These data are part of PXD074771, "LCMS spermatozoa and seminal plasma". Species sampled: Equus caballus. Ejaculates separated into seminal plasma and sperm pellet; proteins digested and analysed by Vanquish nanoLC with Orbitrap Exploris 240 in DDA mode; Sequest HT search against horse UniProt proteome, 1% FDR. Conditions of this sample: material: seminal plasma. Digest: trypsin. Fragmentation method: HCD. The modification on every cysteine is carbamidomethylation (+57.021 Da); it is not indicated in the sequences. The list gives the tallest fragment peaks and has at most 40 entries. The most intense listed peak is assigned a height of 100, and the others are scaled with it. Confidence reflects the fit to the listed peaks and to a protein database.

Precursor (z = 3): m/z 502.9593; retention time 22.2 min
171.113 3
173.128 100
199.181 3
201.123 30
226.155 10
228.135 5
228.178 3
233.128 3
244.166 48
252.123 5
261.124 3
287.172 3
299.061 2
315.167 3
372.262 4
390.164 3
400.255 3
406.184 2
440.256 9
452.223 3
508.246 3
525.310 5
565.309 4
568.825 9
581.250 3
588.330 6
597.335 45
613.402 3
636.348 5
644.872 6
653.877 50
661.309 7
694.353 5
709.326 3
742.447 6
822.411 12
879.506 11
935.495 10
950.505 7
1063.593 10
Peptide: SLLGSGIHEQLKPK
Confidence: very high, 99%
Modifications: none; Calculated mass: 1505.8566 Da; Precursor mass error: -0.3 ppm; Bonds covered: 9 of 13; Protein: Prominin 1 (PROM1, A0A9L0TQC0); Species: Equus caballus; Residues the ladder does not order: S1-L2, G6-I7, Q10-L11, P13-K14
Ion assignments: 173.128: a2, 653.877: y12(2+), 244.166: y2, 597.335: y11(2+), 201.123: b2, 879.506: y7, 226.155: y2-H2O, 440.256: y7(2+), 568.825: y10(2+), 742.447: y6, 644.872: y12-H2O(2+), 588.330: y11-H2O(2+), 525.310: y9(2+), 372.262: y3, 315.167: internal LGSG, 613.402: y5, 171.113: internal LG